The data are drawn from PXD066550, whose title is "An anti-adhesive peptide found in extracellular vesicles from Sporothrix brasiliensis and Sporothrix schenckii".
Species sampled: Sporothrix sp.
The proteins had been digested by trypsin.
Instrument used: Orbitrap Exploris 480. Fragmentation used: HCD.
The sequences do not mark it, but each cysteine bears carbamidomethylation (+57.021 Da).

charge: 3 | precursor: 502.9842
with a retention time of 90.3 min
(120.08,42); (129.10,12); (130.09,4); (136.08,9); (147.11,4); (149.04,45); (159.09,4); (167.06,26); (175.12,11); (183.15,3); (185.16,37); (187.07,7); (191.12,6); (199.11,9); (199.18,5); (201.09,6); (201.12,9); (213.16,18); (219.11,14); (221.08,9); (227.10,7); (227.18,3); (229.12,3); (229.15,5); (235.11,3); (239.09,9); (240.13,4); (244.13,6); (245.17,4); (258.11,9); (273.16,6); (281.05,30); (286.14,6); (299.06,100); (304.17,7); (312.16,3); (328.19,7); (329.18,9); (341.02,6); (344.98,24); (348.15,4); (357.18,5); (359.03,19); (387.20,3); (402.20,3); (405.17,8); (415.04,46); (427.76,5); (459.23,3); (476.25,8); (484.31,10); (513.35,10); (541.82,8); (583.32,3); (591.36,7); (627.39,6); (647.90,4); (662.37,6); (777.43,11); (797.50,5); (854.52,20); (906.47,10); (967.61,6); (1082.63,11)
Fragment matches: [(175.12, "y1 +R"), (513.35, "y4 +PLK"), (627.39, "y5 +N"), (797.50, "y7 +GL"), (854.52, "y8 +G"), (427.76, "y8^2"), (967.61, "y9 +L"), (484.31, "y9^2"), (1082.63, "y10 +D"), (541.82, "y10^2"), (591.36, "y11^2 +V"), (647.90, "y12^2 +I"), (213.16, "b2 +VL"), (185.16, "a2"), (286.14, "int(DLG)"), (328.19, "int(IVD)")]
Putative IDs:
* VLIVDLGGLNPLKR (99%)
Calculated mass: 1505.9293 Da; Mass error: +0.9 ppm; Explained intensity: 23%; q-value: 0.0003; Observed mass: 1505.931 Da; Order not fixed by the main ion series: V1-L2, G8-L9, P11-K13